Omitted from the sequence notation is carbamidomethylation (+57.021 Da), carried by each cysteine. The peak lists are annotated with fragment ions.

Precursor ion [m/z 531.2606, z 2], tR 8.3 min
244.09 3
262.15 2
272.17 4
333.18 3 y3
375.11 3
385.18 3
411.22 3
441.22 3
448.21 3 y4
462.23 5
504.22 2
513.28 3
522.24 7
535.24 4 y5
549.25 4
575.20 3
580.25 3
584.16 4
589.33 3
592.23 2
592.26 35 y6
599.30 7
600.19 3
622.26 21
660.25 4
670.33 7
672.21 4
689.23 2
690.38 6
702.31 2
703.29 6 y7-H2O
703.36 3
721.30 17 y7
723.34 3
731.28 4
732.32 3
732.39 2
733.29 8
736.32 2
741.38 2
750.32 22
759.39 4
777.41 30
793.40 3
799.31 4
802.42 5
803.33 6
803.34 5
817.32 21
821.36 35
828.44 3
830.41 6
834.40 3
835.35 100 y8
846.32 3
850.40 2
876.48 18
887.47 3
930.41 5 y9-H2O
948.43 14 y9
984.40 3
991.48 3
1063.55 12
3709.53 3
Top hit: IINEGSDDAK, very high
Modifications: none
Molecular formula: C43H72N12O19
Calculated mass: 1060.5037 Da
Precursor mass error: +2.8 ppm
Bonds covered: 7 of 9
Precursor neutral mass: 1060.507 Da

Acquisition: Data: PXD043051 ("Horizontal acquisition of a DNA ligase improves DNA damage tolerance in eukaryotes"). Species of origin: Adineta vaga. Sample conditions: material: whole animal soluble protein extract. The sample was digested using trypsin. Data acquired on timsTOF Pro.